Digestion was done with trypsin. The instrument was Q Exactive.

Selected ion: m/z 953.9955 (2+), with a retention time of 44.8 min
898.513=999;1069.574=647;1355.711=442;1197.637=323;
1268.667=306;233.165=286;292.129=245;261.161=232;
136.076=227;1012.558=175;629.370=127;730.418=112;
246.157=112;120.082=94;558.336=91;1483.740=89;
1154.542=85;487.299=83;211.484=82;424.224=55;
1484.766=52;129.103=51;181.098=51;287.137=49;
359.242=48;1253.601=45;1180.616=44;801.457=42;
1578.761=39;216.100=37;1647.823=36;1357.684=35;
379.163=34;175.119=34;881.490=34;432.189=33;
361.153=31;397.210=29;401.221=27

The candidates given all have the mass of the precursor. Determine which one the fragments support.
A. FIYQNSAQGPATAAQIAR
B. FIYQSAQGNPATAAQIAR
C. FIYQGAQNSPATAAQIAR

Pick B, FIYQSAQGNPATAAQIAR. Looking at matched b and y ions, we get 13 for A, 16 for B and 13 for C.

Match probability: 0.99
Peak annotations: 898.513 y9, 1069.574 y11, 1355.711 y14, 1197.637 y12, 1268.667 y13, 233.165 a2, 292.129 YQ internal, 261.161 b2, 136.076 imm Y, 1012.558 y10, 629.370 y6, 730.418 y7, 246.157 y2, 120.082 imm F, 558.336 y5, 487.299 y4, 424.224 b3, 287.137 QSA internal, 359.242 y3, 1180.616 y12-NH3, 801.457 y8, 216.100 QS internal, 379.163 YQS internal, 175.119 y1, 881.490 y9-NH3, 361.153 YQS-H2O internal